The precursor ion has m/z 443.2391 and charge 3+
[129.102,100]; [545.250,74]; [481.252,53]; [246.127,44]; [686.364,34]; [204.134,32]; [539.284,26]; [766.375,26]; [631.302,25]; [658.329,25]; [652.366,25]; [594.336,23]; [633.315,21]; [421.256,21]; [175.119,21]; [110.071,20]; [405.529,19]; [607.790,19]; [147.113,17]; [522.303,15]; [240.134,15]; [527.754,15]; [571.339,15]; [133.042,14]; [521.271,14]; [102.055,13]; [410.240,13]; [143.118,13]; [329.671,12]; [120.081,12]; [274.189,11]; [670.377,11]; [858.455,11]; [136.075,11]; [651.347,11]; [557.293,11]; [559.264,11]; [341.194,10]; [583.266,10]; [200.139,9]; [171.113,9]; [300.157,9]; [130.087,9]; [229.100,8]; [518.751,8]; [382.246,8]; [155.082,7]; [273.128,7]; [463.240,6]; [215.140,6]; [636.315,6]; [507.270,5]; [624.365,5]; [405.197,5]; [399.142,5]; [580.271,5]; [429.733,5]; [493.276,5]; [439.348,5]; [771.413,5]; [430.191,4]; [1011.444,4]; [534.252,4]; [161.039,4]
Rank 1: EKGIELLGM[Oxidation]GHK - 0.99
Modifications: oxidation on M9 | Molecular formula: C57H98N16O18S | Theoretical neutral mass: 1326.6966 Da | Precursor error: -0.8 ppm | Intensity explained: 47% | Bonds covered: 5 of 11 | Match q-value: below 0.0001
Assignments:
* 147.11 = y1
* 341.19 = y3
* 545.25 = y5
* 273.13 = y5++
* 658.33 = y6
* 329.67 = y6++
* 771.41 = y7
* 557.29 = b5
* 670.38 = b6
* 129.10 = y1-H2O
* 130.09 = y1-NH3
* 481.25 = y5-CH4SO
* 594.34 = y6-CH4SO
* 240.13 = b2-H2O
* 410.24 = b4-H2O
* 539.28 = b5-H2O
* 652.37 = b6-H2O
* 102.06 = a1
* 300.16 = internal-GIE
* 399.14 = internal-GM[Oxidation]GH
* 110.07 = immonium H
Apparently also in the isolation window: C[Carbamidomethyl]IC[Carbamidomethyl]KDETFVR/3 at m/z 443.21, with y1 175.12, y2 274.19, y3 421.26, y4 522.30, y5 651.35, y6 766.38

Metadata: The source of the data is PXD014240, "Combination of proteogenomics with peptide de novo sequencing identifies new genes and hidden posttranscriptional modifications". The sample was taken from Sordaria macrospora. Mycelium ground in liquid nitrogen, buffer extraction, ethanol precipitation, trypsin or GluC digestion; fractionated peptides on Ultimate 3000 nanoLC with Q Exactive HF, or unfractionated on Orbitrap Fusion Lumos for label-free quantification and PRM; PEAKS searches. Sample details: strain: R19027 (wild type); genotype: wild type; genome: PRJNA391581; material: mycelium; time: 7 days; medium: BMM liquid medium; method: trypsin digestion, pH 8. Digested with trypsin.